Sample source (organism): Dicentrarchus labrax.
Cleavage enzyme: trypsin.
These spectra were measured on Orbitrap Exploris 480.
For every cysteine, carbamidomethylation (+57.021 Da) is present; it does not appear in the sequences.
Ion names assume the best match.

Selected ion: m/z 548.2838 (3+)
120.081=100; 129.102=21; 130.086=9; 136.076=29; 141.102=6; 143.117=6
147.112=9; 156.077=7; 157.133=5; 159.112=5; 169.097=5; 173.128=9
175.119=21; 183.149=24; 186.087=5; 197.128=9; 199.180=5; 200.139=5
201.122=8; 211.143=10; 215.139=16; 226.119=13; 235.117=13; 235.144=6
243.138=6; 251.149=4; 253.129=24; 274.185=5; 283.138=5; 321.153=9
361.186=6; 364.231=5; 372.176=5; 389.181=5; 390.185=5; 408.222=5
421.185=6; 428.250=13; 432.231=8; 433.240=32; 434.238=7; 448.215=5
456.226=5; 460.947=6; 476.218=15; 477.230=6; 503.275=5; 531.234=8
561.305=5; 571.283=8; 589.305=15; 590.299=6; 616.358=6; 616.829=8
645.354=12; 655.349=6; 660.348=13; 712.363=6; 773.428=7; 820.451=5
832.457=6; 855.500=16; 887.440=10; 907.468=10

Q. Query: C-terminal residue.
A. H (histidine).

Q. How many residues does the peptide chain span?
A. 15 amino acid residues.

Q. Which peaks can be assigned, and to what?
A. 120.08 F immonium, 136.08 Y immonium, 141.10 a(2), 156.08 y(1), 169.10 b(2), 226.12 b(3), 235.12 y(2)-H2O, 253.13 y(2), 361.19 a(4), 372.18 y(3)-H2O, 389.18 b(4), 390.19 y(3), 476.22 b(5), 503.28 y(4), 561.31 a(6), 571.28 b(6)-H2O, 589.31 b(6), 616.36 y(5), 820.45 y(7), 907.47 y(8)

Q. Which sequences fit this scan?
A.
1. PAGYSIFSGFLLHPH - confident

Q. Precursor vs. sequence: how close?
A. The error is -0.5 ppm relative to the theoretical m/z of 548.2841.

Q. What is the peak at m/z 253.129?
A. The m/z 253.129 peak is y(2), meaning the last 2 residues (PH), charge 1+.

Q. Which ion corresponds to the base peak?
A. m/z 120.081 is F immonium: the immonium ion of phenylalanine.

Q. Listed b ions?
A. b2, b3, b4, b5 and b6.